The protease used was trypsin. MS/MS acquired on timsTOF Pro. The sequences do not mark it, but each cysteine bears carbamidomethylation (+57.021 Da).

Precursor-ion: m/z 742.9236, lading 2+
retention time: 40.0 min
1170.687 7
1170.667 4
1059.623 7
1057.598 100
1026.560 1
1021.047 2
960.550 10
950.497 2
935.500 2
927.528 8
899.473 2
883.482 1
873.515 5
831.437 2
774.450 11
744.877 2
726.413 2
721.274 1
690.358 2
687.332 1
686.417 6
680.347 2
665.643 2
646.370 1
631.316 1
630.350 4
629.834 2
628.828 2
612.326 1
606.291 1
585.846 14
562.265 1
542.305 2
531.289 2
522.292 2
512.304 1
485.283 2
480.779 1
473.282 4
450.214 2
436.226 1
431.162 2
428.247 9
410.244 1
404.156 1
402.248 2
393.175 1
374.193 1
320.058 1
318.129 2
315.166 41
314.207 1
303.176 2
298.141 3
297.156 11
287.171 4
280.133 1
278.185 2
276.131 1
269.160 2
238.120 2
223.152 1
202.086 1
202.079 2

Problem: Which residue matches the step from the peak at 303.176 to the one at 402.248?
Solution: The difference is 99.072, which corresponds to valine (V), residue mass 99.068.

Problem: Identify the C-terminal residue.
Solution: Arginine (R).

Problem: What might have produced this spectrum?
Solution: NSILPSVSTLAVGAR
Probability: 0.99

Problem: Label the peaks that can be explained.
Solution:
mz,ion
202.08,b2
287.17,a3
297.16,b3-H2O
298.14,b3-NH3
303.18,y3
314.21,internal SIL
315.17,b3
402.25,y4
410.24,b4-H2O
428.25,b4
473.28,y5
480.78,y10^2
585.85,y12^2
612.33,b6
774.45,y8
873.52,y9
899.47,b9
960.55,y10
1057.60,y11
1170.69,y12